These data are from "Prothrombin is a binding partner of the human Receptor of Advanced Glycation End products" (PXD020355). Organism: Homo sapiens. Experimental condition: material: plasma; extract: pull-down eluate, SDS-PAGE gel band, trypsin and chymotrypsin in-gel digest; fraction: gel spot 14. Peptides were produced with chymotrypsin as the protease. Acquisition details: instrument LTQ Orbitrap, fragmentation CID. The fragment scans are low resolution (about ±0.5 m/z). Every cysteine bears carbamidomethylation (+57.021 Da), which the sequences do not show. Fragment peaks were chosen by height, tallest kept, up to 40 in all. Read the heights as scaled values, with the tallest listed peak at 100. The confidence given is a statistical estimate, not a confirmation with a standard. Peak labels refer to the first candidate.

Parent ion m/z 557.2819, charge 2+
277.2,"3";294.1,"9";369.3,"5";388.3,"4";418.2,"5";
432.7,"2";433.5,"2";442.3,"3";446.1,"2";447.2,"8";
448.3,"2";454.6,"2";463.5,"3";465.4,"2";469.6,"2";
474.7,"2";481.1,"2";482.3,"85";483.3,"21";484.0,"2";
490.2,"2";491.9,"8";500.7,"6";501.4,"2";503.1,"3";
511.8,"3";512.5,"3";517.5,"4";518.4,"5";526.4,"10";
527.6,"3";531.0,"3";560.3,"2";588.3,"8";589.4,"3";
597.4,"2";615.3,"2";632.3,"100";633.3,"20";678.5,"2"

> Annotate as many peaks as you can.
{"418.2": "b3", "482.3": "y4", "483.3": "y4 isotope", "491.9": "b8++", "597.4": "y5", "632.3": "b5", "633.3": "b5 isotope"}

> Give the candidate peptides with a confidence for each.
TCRVDHRGL (confidence 90%); or TCRVDHRGI (confidence 5%)
The I/L forms fit the peaks equally well.

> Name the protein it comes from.
Immunoglobulin heavy constant mu (IGHM, P01871), residues 196 to 204; it is shared, with other genes numbering 1.

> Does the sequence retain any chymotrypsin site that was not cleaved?
It has none.

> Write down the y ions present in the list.
y4 and y5.

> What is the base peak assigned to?
The identity of the m/z 632.3 peak is b5: the first 5 residues (TCRVD), charge 1+.